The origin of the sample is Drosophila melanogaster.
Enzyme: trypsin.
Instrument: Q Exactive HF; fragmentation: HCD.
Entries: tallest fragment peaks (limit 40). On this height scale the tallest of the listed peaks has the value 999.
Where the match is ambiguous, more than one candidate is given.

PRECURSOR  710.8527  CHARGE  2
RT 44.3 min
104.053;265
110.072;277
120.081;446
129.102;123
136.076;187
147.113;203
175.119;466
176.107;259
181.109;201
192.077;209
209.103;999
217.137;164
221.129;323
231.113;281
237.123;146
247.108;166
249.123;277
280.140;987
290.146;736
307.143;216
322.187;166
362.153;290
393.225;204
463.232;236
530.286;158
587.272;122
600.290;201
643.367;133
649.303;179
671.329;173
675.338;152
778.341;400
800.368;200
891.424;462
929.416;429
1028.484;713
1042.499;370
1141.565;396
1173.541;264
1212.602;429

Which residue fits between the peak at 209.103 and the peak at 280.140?
Difference 71.037, in line with alanine (A) (residue mass 71.037).

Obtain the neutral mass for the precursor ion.
Taking the proton mass 1.00728 off the m/z and then multiplying by 2 gives 1419.691 Da.

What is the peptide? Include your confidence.
1. AHALHIELMDDR: 0.99

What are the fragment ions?
209.103 -> b2, 280.140 -> b3, 290.146 -> y2, 1028.484 -> y8, 175.119 -> y1, 891.424 -> y7, 1212.602 -> y10, 778.341 -> y6, 1141.565 -> y9, 110.072 -> H immonium, 104.053 -> M immonium, 393.225 -> b4, 181.109 -> a2, 649.303 -> y5, 322.187 -> b6^2+, 530.286 -> b5, 675.338 -> y11^2+, 643.367 -> b6
Likely co-fragmented peptide: FTMLEEAHGVC(cam)K (2+, m/z 711.33): 147.113 -> y1, 249.123 -> b2, 307.143 -> y2, 463.232 -> y4, 600.290 -> y5, 671.329 -> y6, 800.368 -> y7, 929.416 -> y8, 1042.499 -> y9, 1173.541 -> y10